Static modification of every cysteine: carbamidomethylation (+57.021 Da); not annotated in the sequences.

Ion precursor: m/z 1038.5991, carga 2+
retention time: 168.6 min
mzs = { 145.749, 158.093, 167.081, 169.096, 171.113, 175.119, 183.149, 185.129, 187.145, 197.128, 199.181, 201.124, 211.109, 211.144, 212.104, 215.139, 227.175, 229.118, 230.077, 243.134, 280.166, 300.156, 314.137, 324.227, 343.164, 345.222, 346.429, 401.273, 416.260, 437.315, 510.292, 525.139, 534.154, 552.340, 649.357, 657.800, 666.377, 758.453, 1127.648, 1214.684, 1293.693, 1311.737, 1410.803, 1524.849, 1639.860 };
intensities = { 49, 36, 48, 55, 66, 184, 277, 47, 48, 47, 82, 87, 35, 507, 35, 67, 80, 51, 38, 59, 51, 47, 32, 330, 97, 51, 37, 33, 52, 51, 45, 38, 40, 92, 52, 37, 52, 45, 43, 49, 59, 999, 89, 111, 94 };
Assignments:
- y1, 175.119
- y3, 345.222
- y4, 416.260
- y8, 758.453
- y11, 1127.648
- y12, 1214.684
- y13, 1311.737
- y14, 1410.803
- y15, 1524.849
- y16, 1639.860
- b2, 211.144
- b3, 324.227
- b4, 437.315
- b5, 552.340
- b6, 666.377
- y1-NH3, 158.093
- b6-NH3, 649.357
- a2, 183.149
- internal LG, 171.113
- internal AL, 185.129
- internal VP, 197.128
- internal LL-CO, 199.181
- internal SI, 201.124
- internal LL, 227.175
- internal LD, 229.118
- internal DN, 230.077
Sequence: PLLLDNVPSIQQSAALALGR
Conf.: 99%
Other contenders: none close
Molecular formula: C92H158N26O28 | Neutral mass: 2075.184 Da | Order not shown by the fragments: P1-L2, I10-Q12, S13-L16, L18-G19

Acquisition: The specimen is from Chlamydomonas reinhardtii. The sample: strain: M32; genotype: wild type; material: isolated cilia. Peptides were produced with trypsin as the protease. The measurements used Q Exactive HF as the mass spectrometer and HCD for fragmentation.